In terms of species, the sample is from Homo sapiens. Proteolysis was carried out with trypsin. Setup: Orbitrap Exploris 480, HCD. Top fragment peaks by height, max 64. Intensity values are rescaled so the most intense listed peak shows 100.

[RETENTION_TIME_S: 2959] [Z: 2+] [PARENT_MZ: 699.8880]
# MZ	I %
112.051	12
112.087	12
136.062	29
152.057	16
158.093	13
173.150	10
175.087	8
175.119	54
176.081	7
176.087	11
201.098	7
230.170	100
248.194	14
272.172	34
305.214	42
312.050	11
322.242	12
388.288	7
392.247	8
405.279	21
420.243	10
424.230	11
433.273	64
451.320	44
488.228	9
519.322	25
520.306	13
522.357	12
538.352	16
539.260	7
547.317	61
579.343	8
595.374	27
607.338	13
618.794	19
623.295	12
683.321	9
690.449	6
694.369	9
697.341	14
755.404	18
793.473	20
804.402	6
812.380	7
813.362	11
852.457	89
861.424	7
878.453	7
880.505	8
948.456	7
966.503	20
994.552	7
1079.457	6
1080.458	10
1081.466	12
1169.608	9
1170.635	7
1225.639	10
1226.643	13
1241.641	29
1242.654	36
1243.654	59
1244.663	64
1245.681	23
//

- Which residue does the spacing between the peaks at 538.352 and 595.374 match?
  The observed gap, 57.022, agrees with the residue mass of glycine (G), 57.021.

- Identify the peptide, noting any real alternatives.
  (tmtpro)-QNPC(cam)GSK(tmtpro)
Estimated confidence: firm
Lower-ranked matches: none found

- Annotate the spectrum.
  451.320 [y1], 538.352 [y2], 595.374 [y3], 755.404 [y4], 852.457 [y5], 966.503 [y6], 433.273 [b1], 547.317 [b2], 804.402 [b4], 861.424 [b5], 948.456 [b6], 405.279 [a1], 519.322 [a2], 305.214 [tag ion]

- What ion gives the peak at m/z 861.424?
  Ion: b5. m/z: 861.424. Corresponds to the first 5 residues (QNPCG), charge 1+.

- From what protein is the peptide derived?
  Cyclin-dependent kinase inhibitor 1 (CDKN1A, P38936), residues 10 to 16.

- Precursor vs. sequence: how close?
  That is an error of +2.3 ppm, since the calculated m/z is 699.8864.